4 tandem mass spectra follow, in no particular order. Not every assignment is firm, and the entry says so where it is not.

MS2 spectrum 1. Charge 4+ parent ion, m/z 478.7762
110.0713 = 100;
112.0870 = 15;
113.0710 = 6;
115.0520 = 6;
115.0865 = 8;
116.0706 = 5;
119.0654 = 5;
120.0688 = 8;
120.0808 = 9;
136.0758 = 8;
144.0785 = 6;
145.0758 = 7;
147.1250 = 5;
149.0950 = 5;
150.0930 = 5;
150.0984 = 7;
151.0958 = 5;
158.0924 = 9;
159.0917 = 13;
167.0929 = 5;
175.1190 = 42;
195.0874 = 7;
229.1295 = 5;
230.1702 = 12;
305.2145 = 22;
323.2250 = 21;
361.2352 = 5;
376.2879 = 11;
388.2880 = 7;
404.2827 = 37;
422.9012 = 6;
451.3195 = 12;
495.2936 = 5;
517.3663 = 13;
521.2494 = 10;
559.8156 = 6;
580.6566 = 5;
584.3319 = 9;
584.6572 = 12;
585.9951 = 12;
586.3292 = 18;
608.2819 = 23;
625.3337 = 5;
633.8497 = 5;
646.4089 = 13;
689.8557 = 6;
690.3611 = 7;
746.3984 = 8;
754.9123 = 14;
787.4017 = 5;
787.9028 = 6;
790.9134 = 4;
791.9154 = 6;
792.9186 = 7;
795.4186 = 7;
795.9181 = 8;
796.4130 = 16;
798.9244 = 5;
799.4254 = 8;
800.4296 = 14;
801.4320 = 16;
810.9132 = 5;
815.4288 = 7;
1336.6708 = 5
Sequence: [TMTpro]-VIEMEREGK[TMTpro]GR (confident, 99%)
Explained intensity: 32%
Order taken from the database: M4-E7, G8-G10
Ion assignments:
y_1	175.1190
b_1	404.2827
tag ion	305.2145
immonium R-NH3	112.0870
y_10++	754.9123
b_2	517.3663
b_3	646.4089
a_1	376.2879
y_1-NH3	158.0924
y_10-NH3++	746.3984
y_9-NH3++ isotope	690.3611
y_9-NH3++	689.8557
y_7-NH3++	559.8156
y_8+++	422.9012
y_8-NH3++	625.3337
y_6-NH3++	495.2936
y_4++	361.2352
y_8++	633.8497

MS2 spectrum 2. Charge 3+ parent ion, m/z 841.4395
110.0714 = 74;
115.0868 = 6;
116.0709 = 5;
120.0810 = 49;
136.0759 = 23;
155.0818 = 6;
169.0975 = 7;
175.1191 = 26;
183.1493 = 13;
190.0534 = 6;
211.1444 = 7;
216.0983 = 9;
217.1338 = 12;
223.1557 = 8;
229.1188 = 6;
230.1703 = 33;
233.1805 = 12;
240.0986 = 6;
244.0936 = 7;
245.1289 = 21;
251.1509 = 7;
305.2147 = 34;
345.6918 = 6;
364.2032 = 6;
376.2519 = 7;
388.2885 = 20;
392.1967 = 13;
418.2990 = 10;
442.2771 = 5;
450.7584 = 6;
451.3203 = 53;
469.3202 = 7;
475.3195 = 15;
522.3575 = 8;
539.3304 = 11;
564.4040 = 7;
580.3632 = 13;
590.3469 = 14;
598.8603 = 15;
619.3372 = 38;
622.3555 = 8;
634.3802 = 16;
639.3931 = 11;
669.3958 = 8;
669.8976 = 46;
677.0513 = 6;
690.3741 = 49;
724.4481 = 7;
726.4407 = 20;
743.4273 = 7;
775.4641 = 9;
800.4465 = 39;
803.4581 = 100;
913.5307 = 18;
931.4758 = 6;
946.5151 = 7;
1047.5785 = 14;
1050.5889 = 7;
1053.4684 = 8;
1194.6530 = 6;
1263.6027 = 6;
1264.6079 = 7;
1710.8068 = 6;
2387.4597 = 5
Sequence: [TMTpro]-AQDALPFFMM[Oxidation]HLGYEK[TMTpro] (tentative, 55%); else [TMTpro]-AQDALPFFM[Oxidation]MHLGYEK[TMTpro] (tentative, 45%)
Ion assignments under the best match:
b_5	803.4581
immonium H	110.0714
y_1	451.3203
b_4	690.3741
immonium F	120.0810
y_4	800.4465
b_3	619.3372
tag ion	305.2147
immonium Y	136.0759
int PF	245.1289
y_5	913.5307
b_7	1047.5785
y_2	580.3632
int PFF	392.1967
int LP-CO	183.1493
int PF-CO	217.1338
a_5	775.4641
int QD-CO	216.0983
int HL-CO	223.1557
int HL	251.1509
int LP	211.1444
b_1	376.2519
y_3	743.4273
y_6	1050.5889
int QD	244.0936
b_8	1194.6530

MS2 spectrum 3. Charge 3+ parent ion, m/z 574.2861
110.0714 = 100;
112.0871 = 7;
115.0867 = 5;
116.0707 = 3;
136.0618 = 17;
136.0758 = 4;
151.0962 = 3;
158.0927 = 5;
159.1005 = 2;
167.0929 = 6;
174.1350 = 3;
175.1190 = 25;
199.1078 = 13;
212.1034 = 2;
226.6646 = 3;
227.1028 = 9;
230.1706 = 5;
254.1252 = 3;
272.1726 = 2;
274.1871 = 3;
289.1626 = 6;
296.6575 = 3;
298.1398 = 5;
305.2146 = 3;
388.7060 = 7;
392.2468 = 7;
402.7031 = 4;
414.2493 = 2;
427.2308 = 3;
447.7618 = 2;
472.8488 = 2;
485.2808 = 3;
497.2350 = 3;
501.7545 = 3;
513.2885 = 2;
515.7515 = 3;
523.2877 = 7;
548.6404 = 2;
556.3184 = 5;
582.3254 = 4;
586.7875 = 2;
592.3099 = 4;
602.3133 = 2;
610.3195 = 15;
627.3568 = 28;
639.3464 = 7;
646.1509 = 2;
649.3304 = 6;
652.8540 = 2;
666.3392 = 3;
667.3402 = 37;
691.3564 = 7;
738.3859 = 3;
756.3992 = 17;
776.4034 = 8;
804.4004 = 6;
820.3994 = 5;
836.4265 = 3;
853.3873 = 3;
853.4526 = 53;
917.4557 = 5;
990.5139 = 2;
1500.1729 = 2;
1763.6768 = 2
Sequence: [TMTpro]-SMSGHPEAAQM[Oxidation]VR (confident, 99%)
Explained intensity: 78%
Order taken from the database: Q10-M11
Ion assignments:
immonium H	110.0714
y_8-CH4SO	853.4526
b_4	667.3402
y_6-CH4SO	627.3568
y_1	175.1190
y_7-CH4SO	756.3992
b_3	610.3195
int PE-CO	199.1078
int PE	227.1028
a_5	776.4034
b_1	392.2468
b_2	523.2877
y_6	691.3564
immonium R-NH3	112.0871
a_4	639.3464
b_5	804.4004
b_4-H2O	649.3304
y_5-CH4SO	556.3184
y_8	917.4557
int PEA	298.1398
y_1-NH3	158.0927
y_7	820.3994
b_5++	402.7031
b_3-H2O	592.3099
a_3	582.3254
int PEAAQ	497.2350
tag ion	305.2146
y_4-CH4SO	485.2808
y_2	274.1871
b_7++	515.7515
y_9-CH4SO	990.5139
b_9++	586.7875

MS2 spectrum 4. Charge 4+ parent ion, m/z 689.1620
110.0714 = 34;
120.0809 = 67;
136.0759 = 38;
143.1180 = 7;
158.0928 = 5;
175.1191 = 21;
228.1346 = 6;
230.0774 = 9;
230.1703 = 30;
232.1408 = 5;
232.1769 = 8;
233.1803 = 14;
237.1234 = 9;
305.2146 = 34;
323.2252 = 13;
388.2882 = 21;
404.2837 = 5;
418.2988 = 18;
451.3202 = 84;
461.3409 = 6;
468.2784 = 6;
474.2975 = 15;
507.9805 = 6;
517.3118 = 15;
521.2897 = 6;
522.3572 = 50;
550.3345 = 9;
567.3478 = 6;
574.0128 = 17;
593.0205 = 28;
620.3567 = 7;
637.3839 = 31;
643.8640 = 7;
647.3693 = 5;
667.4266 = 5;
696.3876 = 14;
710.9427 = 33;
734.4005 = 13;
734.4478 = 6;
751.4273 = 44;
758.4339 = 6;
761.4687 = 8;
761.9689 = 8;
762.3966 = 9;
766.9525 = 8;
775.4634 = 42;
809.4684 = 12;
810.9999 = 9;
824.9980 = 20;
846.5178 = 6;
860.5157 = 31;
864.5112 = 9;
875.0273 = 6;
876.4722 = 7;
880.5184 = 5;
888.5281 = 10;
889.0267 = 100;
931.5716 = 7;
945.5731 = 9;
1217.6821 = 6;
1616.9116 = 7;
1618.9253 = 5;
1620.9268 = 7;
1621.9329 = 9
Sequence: [TMTpro]-IRK[TMTpro]EGLDEVAGIINDAK[TMTpro] (confident, 99%)
Explained intensity: 58%
Order taken from the database: R2-D7
Ion assignments:
b_11++	889.0267
y_1	451.3202
y_2	522.3572
y_4	751.4273
b_8++	775.4634
tag ion	305.2146
b_7++	710.9427
b_10++	860.5157
y_3	637.3839
b_11+++	593.0205
b_9++	824.9980
b_1	418.2988
b_10+++	574.0128
b_8+++	517.3118
b_7+++	474.2975
y_4-NH3	734.4005
b_9+++	550.3345
int ND	230.0774
y_5	864.5112
b_12++	945.5731
b_8-NH3++	766.9525
y_3-NH3	620.3567
int IN	228.1346
b_11-NH3++	880.5184

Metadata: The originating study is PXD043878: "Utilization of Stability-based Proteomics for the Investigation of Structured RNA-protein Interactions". Sample: Homo sapiens. Experimental condition: strain: LNCaP; material: nuclear lysate. The digestion used trypsin. Instrument = Orbitrap Exploris 480; fragmentation = HCD.